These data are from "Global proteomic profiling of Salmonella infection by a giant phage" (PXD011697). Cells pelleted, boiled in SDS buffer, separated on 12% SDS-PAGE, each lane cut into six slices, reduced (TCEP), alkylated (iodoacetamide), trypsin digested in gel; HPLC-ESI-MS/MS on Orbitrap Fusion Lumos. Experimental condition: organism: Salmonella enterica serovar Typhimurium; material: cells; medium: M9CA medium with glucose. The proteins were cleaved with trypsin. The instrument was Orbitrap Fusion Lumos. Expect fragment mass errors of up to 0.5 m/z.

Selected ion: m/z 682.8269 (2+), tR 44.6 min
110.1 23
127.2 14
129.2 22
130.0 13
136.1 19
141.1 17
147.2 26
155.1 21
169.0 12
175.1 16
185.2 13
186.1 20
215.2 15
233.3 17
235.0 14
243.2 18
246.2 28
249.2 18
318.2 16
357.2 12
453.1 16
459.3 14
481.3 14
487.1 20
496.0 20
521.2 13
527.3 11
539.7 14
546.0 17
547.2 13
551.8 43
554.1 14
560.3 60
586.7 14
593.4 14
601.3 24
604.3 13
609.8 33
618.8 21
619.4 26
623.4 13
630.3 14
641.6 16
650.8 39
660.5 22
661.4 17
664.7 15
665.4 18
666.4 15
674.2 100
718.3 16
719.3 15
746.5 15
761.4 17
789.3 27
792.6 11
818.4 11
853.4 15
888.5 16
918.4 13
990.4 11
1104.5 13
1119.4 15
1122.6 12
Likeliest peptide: no confident match